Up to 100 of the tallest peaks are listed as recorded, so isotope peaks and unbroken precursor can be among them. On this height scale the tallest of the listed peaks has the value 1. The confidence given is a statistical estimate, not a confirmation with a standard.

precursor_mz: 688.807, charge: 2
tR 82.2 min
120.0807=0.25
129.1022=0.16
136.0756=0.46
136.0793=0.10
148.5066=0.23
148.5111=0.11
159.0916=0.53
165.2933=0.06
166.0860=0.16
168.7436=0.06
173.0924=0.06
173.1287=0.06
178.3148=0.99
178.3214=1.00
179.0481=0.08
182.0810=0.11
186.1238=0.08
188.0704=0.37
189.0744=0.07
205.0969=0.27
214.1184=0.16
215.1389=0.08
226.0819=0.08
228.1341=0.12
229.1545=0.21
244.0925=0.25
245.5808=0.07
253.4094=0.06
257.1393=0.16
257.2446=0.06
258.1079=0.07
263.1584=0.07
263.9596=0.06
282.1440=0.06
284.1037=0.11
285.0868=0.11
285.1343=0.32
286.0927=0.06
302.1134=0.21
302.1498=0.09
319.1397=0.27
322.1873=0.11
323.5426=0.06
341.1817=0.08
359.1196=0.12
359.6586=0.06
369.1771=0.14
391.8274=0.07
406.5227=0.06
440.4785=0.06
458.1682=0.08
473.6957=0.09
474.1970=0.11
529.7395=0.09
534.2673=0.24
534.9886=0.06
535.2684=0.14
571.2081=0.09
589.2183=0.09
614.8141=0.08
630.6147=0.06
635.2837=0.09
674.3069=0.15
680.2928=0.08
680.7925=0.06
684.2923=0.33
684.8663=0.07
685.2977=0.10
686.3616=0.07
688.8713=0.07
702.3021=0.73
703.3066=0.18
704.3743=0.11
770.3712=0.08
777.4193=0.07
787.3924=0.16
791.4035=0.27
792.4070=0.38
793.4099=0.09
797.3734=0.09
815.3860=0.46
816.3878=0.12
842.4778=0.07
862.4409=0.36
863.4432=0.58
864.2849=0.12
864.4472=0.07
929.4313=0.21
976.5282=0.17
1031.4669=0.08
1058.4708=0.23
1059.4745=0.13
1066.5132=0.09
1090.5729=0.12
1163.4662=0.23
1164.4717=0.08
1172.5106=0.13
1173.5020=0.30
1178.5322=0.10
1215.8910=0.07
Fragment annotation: y(1) +W at 205.0969, y(2) +N at 319.1397, b(2) +HF at 285.1343, b(6) at 589.2183, b(7) +L at 702.3021, b(8) +I at 815.3860, b(9) +N at 929.4313, b(10) +E at 1058.4708, b(10)(2+) at 529.7395, b(11) +N at 1172.5106, y(2)-NH3 at 302.1134, b(6)-H2O at 571.2081, b(7)-H2O at 684.2923, b(8)-H2O at 797.3734, a(2) at 257.1393, a(7) at 674.3069, a(8) at 787.3924, precursor-NH3(2+) at 680.2928, imm(F) at 120.0807, imm(W) at 159.0916, precursor-NH3(2+) 13C at 680.7925, b(7)-H2O 13C at 685.2977, b(7) 13C at 703.3066, b(8) 13C at 816.3878, b(10) 13C at 1059.4745
Sequences that fit:
#1 HFCGGSLINENW [secure]
Modified residues: none
Monoisotopic mass: 1375.5979 Da
Share of listed intensity explained: 33%
Bonds covered: 7 of 11
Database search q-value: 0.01
Species: Bos taurus
Measured neutral mass: 1375.599 Da

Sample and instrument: Sample origin: Homo sapiens. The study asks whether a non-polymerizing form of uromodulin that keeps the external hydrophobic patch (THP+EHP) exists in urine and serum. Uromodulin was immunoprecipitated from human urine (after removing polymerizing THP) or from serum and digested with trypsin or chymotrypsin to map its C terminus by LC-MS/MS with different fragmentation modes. Conditions of this sample: method: Orbitrap Fusion Lumos, chymotrypsin digest, EThcD. enzyme=chymotrypsin. Frag. method: HCD.